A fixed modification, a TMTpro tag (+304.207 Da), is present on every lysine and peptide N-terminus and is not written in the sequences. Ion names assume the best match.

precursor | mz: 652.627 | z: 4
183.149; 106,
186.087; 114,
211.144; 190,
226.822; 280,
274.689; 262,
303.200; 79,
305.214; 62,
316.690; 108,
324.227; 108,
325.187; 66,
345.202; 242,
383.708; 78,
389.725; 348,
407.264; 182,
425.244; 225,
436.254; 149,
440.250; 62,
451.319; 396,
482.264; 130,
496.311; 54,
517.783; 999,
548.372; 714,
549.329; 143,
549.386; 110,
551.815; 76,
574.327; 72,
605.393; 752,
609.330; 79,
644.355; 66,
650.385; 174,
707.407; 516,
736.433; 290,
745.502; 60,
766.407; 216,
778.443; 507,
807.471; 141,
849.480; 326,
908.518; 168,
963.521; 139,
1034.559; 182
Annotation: 451.32 is y1; 548.37 is y2; 274.69 is y2^2; 605.39 is y3; 303.20 is y3^2; 736.43 is y4; 807.47 is y5; 908.52 is y6; 436.25 is b1; 650.39 is b3; 707.41 is b4; 778.44 is b5; 849.48 is b6; 963.52 is b7; 1034.56 is b8; 183.15 is int. PL-CO; 186.09 is int. AN; 211.14 is int. PL; 324.23 is int. PLI; 496.31 is int. PLITA; 305.21 is cleaved tag
Call: MLTGAANAISAAPLITAMGPK
Conf.: near certain
Mods: only the fixed ones; Monoisotopic mass: 2606.4785 Da; Backbone bonds with an ion: 13 of 20; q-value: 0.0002; Protein: Carbohydrate kinase, PfkB family (pfkB, Q6MPV6); Location: 177-197; Order taken from the database: L2-T3, I9-I15

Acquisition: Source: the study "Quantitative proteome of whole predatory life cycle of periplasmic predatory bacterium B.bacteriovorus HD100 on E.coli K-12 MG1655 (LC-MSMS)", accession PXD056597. Taxon: Bdellovibrio bacteriovorus HD100. Conditions of this sample: strain: HD100 and K-12 MG1655; material: cell pellet; genotype: wild type; medium: Ca/HEPES buffer. The digest was prepared with trypsin. The experiment used Orbitrap Fusion Lumos as its mass spectrometer.